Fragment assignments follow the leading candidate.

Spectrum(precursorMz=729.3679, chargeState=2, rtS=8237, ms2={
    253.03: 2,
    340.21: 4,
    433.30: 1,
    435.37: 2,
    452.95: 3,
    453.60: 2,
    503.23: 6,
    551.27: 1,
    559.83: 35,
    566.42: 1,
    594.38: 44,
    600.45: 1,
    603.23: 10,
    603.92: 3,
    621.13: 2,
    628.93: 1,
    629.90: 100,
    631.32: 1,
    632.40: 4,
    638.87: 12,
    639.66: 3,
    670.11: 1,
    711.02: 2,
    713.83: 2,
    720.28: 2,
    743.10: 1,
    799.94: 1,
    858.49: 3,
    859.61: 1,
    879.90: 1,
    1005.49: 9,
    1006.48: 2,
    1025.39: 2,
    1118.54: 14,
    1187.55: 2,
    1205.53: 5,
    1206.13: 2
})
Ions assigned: y2 +AY 253.03, y3 +S 340.21, y8 1025.39, b4 858.49, b5 +F 1005.49, b6 +L 1118.54, b7 +S 1205.53, b7-H2O 1187.55, p-H2O(2+) 720.28, b4 13C 859.61, b5 13C 1006.48
Suggested sequence: (tmtpro)-QYFDFLSAY
Confidence: 90%
Modifications: a TMTpro tag on the N-terminus | Molecular formula: C65[13C]7H97N11[15N]2O19 | Precursor error: +0.9 ppm | Intensity explained: 16% | Cleavages seen: 5 of 8 | From protein: Ornithine aminotransferase, mitochondrial (Oat, P29758) | Neutral mass: 1456.721 Da | Stretches of unproven order: Y2-D4, A8-Y9

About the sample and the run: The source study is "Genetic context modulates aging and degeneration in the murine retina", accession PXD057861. Origin (species): Mus musculus. Conditions of this sample: material: retina; mixed conditions: nine mouse strains at 4, 12 and 18 months, both sexes, plus pooled carrier channel. Cleavage enzyme: trypsin. Fragmentation was carried out by CID, with Orbitrap Eclipse as the instrument. Fragment m/z values are accurate only to about 0.5.